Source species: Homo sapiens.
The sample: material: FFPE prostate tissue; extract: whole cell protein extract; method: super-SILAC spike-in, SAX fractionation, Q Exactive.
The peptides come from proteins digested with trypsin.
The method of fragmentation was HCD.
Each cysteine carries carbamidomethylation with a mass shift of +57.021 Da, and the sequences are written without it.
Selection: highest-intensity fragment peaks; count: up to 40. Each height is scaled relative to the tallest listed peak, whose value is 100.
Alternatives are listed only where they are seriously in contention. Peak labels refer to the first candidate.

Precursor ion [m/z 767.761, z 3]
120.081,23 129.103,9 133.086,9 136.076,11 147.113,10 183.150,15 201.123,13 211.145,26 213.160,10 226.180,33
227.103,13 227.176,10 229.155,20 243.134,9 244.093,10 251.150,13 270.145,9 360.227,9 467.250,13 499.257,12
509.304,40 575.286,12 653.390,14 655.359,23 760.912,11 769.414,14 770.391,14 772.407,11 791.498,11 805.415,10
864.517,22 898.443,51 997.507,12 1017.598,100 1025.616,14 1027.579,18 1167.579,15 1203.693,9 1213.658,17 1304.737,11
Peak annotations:
y1	147.113
y7	791.498
y9	1017.598
y9++	509.304
y11	1203.693
y12	1304.737
b2	251.150
b6	655.359
b7	770.391
b8	898.443
b9	997.507
b9++	499.257
y1-H2O	129.103
y2-NH3	229.155
y4-NH3++	201.123
b11-H2O	1167.579
int PE	227.103
int EL	243.134
int N[Deamidated]Q	244.093
imm F	120.081
Likeliest peptide: IHGFTVN[Deamidated]QVTSVPELFLTAVK
ID confidence: fairly high, 85%
Also possible: nothing close
Elemental formula: C107H169N25O31
Calculated mass: 2300.2416 Da
Intensity explained: 59%
Bond coverage: 9 of 20
Species: Homo sapiens